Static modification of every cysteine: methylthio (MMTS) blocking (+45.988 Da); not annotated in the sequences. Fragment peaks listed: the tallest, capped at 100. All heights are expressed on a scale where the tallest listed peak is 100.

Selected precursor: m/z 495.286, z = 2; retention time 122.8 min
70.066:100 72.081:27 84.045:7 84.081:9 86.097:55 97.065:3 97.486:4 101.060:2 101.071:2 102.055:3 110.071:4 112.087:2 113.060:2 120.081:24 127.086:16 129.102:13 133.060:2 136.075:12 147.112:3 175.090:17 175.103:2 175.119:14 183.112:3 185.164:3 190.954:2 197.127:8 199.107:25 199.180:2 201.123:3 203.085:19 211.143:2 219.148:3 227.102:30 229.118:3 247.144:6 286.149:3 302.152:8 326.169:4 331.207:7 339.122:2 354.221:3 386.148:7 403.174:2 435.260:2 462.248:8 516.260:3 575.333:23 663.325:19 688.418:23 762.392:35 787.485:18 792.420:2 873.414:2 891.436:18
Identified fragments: {"72.081": "imm V", "86.097": "imm L/I", "112.087": "imm R-17", "175.090": "a2", "175.119": "y1", "203.085": "b2", "302.152": "b3", "331.207": "y3", "462.248": "y4", "575.333": "y5", "688.418": "y6", "787.485": "y7"}
Ranking:
1. AMVLLMGVR (confidence 99%)
Chemical formula: C43H80N12O10S2; Calculated mass: 988.5562 Da; Intensity explained: 36%; Backbone bonds with an ion: 6 of 8; Species: Saccharomyces cerevisiae; Precursor neutral mass: 988.557 Da; Residues whose order the peaks leave open: A1-M2, G7-V8

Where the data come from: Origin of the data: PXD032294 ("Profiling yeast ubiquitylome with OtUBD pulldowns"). The sample derives from Saccharomyces cerevisiae. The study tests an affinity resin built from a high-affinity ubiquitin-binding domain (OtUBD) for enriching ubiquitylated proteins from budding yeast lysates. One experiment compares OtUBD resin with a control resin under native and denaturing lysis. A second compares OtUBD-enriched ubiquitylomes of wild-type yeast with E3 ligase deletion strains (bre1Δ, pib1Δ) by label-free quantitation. The sample: material: whole cell lysate, affinity pulldown eluate; medium: YPD; time: mid-exponential phase. Enzyme used for proteolysis: trypsin. Tandem mass spectra were obtained on Q Exactive.